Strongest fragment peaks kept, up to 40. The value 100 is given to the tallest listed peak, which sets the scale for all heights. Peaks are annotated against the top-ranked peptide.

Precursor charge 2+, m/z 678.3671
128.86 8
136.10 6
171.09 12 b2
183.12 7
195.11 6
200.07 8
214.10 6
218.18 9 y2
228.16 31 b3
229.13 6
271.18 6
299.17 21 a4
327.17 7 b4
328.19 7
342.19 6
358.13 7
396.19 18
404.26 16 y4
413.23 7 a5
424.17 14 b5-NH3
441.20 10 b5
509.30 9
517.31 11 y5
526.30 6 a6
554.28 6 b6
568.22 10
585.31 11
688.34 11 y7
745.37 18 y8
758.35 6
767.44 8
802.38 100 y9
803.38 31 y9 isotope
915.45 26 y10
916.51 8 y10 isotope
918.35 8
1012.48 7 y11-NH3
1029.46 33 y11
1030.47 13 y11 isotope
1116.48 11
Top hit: LGGVNLGGGNLGEAK
Posterior probability: 99%
Calculated mass: 1354.7205 Da
Matched intensity: 72%
Backbone bonds with an ion: 10 of 14
Residues the ladder does not order: L1-G2, G9-N10, G12-E13, A14-K15

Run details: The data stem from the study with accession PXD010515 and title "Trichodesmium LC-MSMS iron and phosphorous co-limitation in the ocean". The sample material stems from Trichodesmium erythraeum IMS101. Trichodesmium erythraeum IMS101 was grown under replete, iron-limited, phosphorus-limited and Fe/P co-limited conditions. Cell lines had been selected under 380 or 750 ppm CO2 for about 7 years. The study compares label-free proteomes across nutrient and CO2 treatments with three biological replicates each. Sample details: strain: IMS101. Protease used: trypsin. Mass spectrometer: Orbitrap Fusion. Expect fragment mass errors of up to 0.5 m/z.